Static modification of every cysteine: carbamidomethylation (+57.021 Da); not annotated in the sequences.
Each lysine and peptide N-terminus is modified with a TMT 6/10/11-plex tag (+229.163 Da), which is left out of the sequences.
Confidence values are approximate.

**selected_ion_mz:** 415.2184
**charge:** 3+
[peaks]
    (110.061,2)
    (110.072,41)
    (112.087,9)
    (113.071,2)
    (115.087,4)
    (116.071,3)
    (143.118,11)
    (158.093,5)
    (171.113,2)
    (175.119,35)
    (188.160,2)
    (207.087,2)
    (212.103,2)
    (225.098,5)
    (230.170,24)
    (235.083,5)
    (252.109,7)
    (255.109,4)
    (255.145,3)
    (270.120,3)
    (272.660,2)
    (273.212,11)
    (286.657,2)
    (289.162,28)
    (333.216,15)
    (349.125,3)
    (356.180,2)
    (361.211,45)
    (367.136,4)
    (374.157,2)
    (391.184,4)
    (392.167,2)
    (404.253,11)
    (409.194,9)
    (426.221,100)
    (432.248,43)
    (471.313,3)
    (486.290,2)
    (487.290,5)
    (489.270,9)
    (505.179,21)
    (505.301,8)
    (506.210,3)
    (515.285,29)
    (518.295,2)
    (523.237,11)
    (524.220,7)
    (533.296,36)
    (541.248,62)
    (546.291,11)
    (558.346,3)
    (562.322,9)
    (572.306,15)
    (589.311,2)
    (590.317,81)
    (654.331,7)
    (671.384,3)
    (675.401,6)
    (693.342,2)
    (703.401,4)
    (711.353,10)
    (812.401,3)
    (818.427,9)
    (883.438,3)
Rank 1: MATGIDHNR - very strong
Modified residues: only the fixed ones | Calculated mass: 1242.6342 Da | Precursor mass error: -0.7 ppm | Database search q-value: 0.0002 | Order not fixed by the main ion series: none
Matched peaks: 110.07 -> immonium H; 112.09 -> immonium R-NH3; 143.12 -> int(GI-CO); 158.09 -> y1-NH3; 171.11 -> int(GI); 175.12 -> y1; 230.17 -> whole tag; 252.11 -> int(HN); 289.16 -> y2; 333.22 -> a1; 356.18 -> y6 2+; 361.21 -> b1; 367.14 -> int(DHN); 404.25 -> a2; 409.19 -> y3-NH3; 426.22 -> y3; 432.25 -> b2; 505.30 -> a3; 515.29 -> b3-H2O; 523.24 -> y4-H2O; 524.22 -> y4-NH3; 533.30 -> b3; 541.25 -> y4; 562.32 -> a4; 572.31 -> b4-H2O; 590.32 -> b4; 654.33 -> y5; 675.40 -> a5; 693.34 -> y6-H2O; 703.40 -> b5; 711.35 -> y6; 812.40 -> y7; 818.43 -> b6; 883.44 -> y8

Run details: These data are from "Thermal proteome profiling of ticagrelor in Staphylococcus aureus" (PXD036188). In terms of species, the sample is from Staphylococcus aureus. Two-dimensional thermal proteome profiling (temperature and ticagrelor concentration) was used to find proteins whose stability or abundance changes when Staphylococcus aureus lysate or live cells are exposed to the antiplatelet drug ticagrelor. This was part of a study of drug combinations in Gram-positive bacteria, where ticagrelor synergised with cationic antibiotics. The protease here was trypsin. Mass spectrometer used: Q Exactive.